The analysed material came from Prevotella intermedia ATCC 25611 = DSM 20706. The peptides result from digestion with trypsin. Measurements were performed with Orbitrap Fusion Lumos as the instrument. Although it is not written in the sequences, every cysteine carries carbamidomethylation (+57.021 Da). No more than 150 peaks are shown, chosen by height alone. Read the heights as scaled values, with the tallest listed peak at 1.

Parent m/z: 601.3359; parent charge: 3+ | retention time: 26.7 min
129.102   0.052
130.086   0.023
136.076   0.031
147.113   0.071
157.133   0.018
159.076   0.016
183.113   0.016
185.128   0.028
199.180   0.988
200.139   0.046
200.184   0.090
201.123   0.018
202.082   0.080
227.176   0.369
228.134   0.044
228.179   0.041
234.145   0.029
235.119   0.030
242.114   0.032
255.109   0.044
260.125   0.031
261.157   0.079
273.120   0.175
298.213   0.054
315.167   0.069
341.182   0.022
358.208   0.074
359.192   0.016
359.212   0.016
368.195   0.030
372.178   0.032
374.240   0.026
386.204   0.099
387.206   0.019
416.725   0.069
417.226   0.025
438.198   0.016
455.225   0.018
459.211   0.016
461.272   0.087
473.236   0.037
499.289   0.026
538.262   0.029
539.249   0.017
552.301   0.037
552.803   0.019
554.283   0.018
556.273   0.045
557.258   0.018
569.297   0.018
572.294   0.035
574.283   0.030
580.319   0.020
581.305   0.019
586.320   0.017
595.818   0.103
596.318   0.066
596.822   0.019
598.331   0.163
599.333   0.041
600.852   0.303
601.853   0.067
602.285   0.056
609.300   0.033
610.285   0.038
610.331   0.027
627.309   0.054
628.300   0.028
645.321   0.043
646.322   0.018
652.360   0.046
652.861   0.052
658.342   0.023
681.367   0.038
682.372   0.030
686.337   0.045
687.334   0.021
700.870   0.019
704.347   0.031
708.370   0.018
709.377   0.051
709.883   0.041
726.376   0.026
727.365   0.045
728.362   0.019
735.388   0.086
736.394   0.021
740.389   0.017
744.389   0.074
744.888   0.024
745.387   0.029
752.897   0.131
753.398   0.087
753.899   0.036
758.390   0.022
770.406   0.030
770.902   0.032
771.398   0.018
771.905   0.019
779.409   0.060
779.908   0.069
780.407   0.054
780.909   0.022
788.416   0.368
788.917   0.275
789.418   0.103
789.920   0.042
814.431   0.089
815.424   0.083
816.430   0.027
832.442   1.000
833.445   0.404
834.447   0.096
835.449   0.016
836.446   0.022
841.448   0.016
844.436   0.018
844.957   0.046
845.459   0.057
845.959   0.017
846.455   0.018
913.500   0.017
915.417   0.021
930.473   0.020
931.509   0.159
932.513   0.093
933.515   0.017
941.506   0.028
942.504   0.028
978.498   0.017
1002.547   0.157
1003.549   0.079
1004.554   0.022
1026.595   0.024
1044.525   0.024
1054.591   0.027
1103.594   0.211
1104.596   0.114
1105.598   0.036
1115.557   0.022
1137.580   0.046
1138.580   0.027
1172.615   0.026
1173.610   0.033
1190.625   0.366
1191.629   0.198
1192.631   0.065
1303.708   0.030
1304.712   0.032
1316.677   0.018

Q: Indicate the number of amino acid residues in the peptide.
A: 17 amino acid residues.

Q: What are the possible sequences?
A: IIASNLSTAVPHHSLNK
ID confidence: 0.99

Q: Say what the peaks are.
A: {"832.442": "y7", "199.180": "a2", "833.445": "y7+i", "227.176": "b2", "788.416": "y15(2+)", "1190.625": "y11", "788.917": "y15(2+)+i", "1103.594": "y10", "1191.629": "y11+i", "273.120": "internal ASN", "598.331": "y5", "931.509": "y8", "1002.547": "y9", "752.897": "y14(2+)", "1104.596": "y10+i", "789.418": "y15(2+)+2i", "595.818": "y11(2+)", "386.204": "internal IASN", "834.447": "y7+2i", "932.513": "y8+i", "200.184": "a2+i", "814.431": "y7-18", "461.272": "y4", "753.398": "y14(2+)+i", "735.388": "y6", "202.082": "internal SN", "1003.549": "y9+i", "261.157": "y2", "744.389": "y14-17(2+)", "147.113": "y1", "315.167": "internal SNL", "416.725": "y7(2+)", "779.908": "y15-17(2+)", "596.318": "y11(2+)+i", "1192.631": "y11+2i", "779.409": "y15-18(2+)", "845.459": "y16(2+)+i", "298.213": "b3", "780.407": "y15-17(2+)+i", "129.102": "y1-18", "652.861": "y12(2+)+i", "709.377": "y13(2+)", "652.360": "y12(2+)", "200.139": "internal NL-28", "844.957": "y16(2+)", "686.337": "internal PHHSLN", "228.134": "internal NL", "255.109": "internal ASN-18", "789.920": "y15(2+)+3i", "709.883": "y13(2+)+i", "228.179": "b2+i", "599.333": "y5+i", "552.301": "y10(2+)", "753.899": "y14(2+)+2i", "1105.598": "y10+2i", "572.294": "internal PHHSL", "1173.610": "y11-17", "372.178": "internal PHH", "1304.712": "y12+i", "242.114": "internal STA-18", "260.125": "internal STA", "235.119": "internal PH", "368.195": "y6(2+)", "1303.708": "y12", "745.387": "y14-17(2+)+2i", "185.128": "internal IA", "499.289": "b5", "1172.615": "y11-18", "374.240": "y3", "417.226": "y7(2+)+i", "744.888": "y14-17(2+)+i", "130.086": "y1-17", "780.909": "y15-17(2+)+2i", "1004.554": "y9+2i", "836.446": "y16-17(2+)", "736.394": "y6+i", "687.334": "internal PHHSLN+i", "580.319": "y5-18", "387.206": "internal IASN+i", "700.870": "y13-17(2+)", "552.803": "y10(2+)+i", "581.305": "y5-17", "596.822": "y11(2+)+2i", "846.455": "y16(2+)+3i", "157.133": "internal IA-28", "201.123": "internal LS", "933.515": "y8+2i", "913.500": "y8-18", "845.959": "y16(2+)+2i", "835.449": "y7+3i", "159.076": "internal AS", "359.192": "y6-18(2+)", "183.113": "internal LS-18", "459.211": "internal PHHS"}

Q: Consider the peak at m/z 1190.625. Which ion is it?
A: The peak at m/z 1190.625 belongs to y11, i.e. the last 11 residues (STAVPHHSLNK), charge 1+.